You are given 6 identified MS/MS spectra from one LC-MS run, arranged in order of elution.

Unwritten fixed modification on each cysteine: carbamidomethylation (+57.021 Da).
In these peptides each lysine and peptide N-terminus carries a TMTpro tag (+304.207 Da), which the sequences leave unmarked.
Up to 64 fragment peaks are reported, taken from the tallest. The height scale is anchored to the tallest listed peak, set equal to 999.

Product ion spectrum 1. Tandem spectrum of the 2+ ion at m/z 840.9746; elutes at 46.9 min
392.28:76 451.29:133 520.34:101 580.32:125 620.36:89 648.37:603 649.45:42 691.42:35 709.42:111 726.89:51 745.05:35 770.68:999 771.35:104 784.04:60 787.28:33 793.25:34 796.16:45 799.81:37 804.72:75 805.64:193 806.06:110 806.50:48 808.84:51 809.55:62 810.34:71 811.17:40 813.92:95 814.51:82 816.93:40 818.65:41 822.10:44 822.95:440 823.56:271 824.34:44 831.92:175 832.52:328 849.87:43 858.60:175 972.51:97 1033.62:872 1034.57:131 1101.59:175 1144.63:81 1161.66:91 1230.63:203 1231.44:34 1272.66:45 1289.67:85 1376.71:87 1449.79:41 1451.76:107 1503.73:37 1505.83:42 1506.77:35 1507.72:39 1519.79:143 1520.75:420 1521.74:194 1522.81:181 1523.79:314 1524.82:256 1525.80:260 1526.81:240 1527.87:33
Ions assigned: y1 at 451.29 | y2 at 580.32 | y3 at 709.42 | y4 at 823.56 | y6 at 1033.62 | y7 at 1161.66 | y8 at 1289.67 | b1 at 392.28 | b2 at 520.34 | b3 at 648.37 | b5 at 858.60 | b6 at 972.51 | b7 at 1101.59 | b8 at 1230.63 | y3-H2O at 691.42 | y7-NH3 at 1144.63 | y8-NH3 at 1272.66 | a3 at 620.36 | precursor-H2O^2+ at 831.92 | b3 13C at 649.45 | y6 13C at 1034.57 | b8 13C at 1231.44
Proposed peptides: {"SQQPLNEEK": "99%"}
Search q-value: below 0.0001

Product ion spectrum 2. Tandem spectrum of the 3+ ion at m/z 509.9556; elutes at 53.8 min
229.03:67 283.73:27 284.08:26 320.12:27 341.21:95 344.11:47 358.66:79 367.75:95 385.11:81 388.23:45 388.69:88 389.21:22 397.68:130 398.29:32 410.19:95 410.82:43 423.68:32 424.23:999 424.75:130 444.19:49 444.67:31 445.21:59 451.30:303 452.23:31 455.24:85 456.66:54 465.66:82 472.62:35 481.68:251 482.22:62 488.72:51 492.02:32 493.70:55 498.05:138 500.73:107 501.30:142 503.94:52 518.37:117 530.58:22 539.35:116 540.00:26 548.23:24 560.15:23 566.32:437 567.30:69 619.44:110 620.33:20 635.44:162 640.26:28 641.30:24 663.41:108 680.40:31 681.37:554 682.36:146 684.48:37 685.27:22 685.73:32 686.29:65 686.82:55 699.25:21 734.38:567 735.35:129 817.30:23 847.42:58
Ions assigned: y1 at 451.30 | y2 at 566.32 | y3 at 681.37 | y3^2+ at 341.21 | y4^2+ at 397.68 | y5^2+ at 455.24 | b2 at 518.37 | b3 at 619.44 | b4 at 734.38 | b4^2+ at 367.75 | b5 at 847.42 | b5^2+ at 424.23 | b6^2+ at 481.68 | b7^2+ at 539.35 | y3-H2O at 663.41 | y4-H2O^2+ at 388.69 | b2-NH3 at 501.30 | y1 13C at 452.23 | y2 13C at 567.30 | b3 13C at 620.33 | y3 13C at 682.36 | b4 13C at 735.35
Proposed peptides: {"NVTDIDDK": "99%"}
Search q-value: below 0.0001

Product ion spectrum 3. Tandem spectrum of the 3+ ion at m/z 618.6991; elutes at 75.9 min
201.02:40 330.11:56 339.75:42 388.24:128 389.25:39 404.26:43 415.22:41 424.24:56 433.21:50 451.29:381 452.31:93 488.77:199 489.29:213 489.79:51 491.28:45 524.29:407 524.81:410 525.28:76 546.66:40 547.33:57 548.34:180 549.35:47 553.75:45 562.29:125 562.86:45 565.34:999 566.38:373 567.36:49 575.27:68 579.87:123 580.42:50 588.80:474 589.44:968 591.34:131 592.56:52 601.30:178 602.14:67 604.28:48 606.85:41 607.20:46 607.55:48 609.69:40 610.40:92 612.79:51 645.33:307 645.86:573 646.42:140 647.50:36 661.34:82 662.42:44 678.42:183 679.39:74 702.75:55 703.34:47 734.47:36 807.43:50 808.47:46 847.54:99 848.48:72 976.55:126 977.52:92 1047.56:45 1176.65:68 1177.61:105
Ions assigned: y1 at 451.29 | y2 at 565.34 | y3 at 678.42 | y3^2+ at 339.75 | y4 at 807.43 | y4^2+ at 404.26 | y8^2+ at 604.28 | b1 at 433.21 | b4 at 734.47 | b5 at 847.54 | b5^2+ at 424.24 | b6 at 976.55 | b6^2+ at 488.77 | b7 at 1047.56 | b7^2+ at 524.29 | b8 at 1176.65 | b8^2+ at 588.80 | b9^2+ at 645.86 | y2-H2O at 547.33 | y2-NH3 at 548.34 | y3-NH3 at 661.34 | b5-H2O^2+ at 415.22 | b8-H2O^2+ at 579.87 | y1 13C at 452.31 | y2-NH3 13C at 549.35 | y2 13C at 566.38 | y3-NH3 13C at 662.42 | y3 13C at 679.39 | b6 13C at 977.52
Proposed peptides: {"QLTSLEAEINK": "99%"}
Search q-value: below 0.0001

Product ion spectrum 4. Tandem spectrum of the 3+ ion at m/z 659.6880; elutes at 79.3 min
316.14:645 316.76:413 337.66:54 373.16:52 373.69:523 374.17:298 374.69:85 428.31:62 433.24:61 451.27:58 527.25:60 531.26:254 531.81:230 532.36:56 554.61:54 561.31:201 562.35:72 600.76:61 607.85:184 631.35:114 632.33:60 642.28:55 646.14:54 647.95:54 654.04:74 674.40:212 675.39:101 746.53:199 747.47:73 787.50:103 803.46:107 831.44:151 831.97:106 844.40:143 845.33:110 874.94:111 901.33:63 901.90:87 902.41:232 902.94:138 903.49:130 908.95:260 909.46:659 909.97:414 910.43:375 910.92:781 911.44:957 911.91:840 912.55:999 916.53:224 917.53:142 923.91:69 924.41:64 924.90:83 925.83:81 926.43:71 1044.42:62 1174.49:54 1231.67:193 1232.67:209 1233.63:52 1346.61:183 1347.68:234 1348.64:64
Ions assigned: y4 at 631.35 | y4^2+ at 316.14 | y5^2+ at 373.69 | y8^2+ at 531.26 | b1 at 433.24 | b2 at 561.31 | b3 at 674.40 | b3^2+ at 337.66 | b4 at 787.50 | b5 at 916.53 | b8 at 1231.67 | b9 at 1346.61 | b12^2+ at 902.41 | y3-NH3 at 428.31 | y6-NH3 at 844.40 | b2 13C at 562.35 | y4 13C at 632.33 | b3 13C at 675.39 | b5 13C at 917.53
Proposed peptides: {"QQLLESIDDWNRR": "99%"}
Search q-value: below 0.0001

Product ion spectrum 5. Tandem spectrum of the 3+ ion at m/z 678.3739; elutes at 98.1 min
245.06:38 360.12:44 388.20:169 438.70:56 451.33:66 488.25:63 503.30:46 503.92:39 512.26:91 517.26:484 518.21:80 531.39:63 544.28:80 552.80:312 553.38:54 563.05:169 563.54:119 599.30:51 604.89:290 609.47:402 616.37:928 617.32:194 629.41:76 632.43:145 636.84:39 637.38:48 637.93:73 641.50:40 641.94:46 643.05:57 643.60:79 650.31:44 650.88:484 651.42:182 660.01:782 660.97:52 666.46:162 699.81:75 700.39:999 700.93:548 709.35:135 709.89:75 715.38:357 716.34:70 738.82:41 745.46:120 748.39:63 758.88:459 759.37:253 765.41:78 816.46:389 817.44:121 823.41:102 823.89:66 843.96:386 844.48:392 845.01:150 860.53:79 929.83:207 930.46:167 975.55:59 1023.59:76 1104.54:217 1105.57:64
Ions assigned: y3 at 388.20 | y4 at 517.26 | y5 at 616.37 | y6 at 715.38 | y7 at 816.46 | b3 at 632.43 | b4 at 745.46 | b5 at 860.53 | b6 at 975.55 | b7 at 1104.54 | b7^2+ at 552.80 | b8^2+ at 609.47 | b9^2+ at 660.01 | b10^2+ at 709.35 | b11^2+ at 758.88 | b12^2+ at 823.41 | b14^2+ at 929.83 | y5-NH3 at 599.30 | b9-H2O^2+ at 650.88 | b10-H2O^2+ at 700.39 | b7-H2O^2+ or b7-NH3^2+ at 544.28 | y4 13C at 518.21 | y5 13C at 617.32 | y6 13C at 716.34 | y7 13C at 817.44 | b7 13C at 1105.57
Proposed peptides: {"LDVLDDELTVVENVR": "99%"}
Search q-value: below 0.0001

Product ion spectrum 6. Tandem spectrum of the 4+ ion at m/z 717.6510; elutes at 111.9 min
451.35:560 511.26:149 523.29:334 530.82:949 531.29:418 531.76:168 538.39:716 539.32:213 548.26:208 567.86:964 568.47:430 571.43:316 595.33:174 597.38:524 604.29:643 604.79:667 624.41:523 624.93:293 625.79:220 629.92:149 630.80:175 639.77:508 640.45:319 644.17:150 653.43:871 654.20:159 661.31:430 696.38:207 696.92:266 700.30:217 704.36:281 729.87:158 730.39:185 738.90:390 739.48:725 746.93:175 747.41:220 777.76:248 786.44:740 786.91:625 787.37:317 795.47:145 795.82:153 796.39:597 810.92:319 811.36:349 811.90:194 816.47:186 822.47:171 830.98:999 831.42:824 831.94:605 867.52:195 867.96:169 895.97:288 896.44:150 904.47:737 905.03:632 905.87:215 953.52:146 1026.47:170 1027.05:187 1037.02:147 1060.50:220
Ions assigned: y1 at 451.35 | y2 at 538.39 | y3 at 653.43 | y4 at 816.47 | y6 at 1060.50 | y10^2+ at 746.93 | y11^2+ at 811.36 | y12^2+ at 867.52 | y16^2+ at 1037.02 | b4 at 796.39 | b11^2+ at 738.90 | b12^2+ at 795.82 | b13^2+ at 830.98 | b14^2+ at 904.47 | y2 13C at 539.32
Proposed peptides: {"YINTPAGIIQTLAFPFYDSK": "99%"}
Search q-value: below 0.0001

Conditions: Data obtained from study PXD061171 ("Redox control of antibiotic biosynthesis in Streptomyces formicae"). Sample from Streptomyces formicae. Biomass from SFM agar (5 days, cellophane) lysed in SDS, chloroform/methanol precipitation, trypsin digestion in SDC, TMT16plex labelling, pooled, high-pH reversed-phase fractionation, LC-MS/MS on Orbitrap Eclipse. Conditions of this sample: material: whole-cell biomass; medium: SFM agar; time: 5 days growth. The enzyme used for digestion was trypsin. Which instrument and fragmentation? Orbitrap Eclipse and CID. Fragment tolerance: 0.5 m/z.